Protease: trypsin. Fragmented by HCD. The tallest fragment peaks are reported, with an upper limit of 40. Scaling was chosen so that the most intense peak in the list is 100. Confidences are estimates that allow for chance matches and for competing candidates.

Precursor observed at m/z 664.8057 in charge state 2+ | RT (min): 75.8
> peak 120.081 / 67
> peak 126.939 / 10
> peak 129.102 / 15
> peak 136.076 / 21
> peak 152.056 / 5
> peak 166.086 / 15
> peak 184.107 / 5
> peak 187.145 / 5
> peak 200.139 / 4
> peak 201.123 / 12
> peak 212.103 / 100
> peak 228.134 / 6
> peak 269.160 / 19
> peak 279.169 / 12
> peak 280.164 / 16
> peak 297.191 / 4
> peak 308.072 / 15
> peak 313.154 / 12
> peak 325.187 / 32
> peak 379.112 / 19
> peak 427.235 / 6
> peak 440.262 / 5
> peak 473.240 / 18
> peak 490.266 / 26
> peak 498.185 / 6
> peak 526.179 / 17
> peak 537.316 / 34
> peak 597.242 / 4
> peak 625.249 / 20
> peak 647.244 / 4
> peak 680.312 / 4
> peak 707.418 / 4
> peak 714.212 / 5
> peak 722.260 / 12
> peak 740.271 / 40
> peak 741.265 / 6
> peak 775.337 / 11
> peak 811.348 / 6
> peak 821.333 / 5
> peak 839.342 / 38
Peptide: C(+57.02)M(+15.99)AFVDVPNLF, 0.99
Theoretical neutral mass: 1327.5941 Da
Precursor mass error: +2.1 ppm
Backbone bonds with an ion: 8 of 10
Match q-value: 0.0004
Measured neutral mass: 1327.597 Da
Residues whose order the peaks leave open: C1-M2, P8-N9
Peak assignments: immonium F (120.081) | y1 (166.086) | internal-PN-CO (184.107) | internal-NL-CO (200.139) | internal-PN (212.103) | internal-NL (228.134) | y2 (279.169) | b2 (308.072) | internal-PNL (325.187) | b3 (379.112) | y4-NH3 (473.240) | y4 (490.266) | a4 (498.185) | b4 (526.179) | b5 (625.249) | b6-H2O (722.260) | b6 (740.271) | a7 (811.348) | b7-H2O (821.333) | b7 (839.342)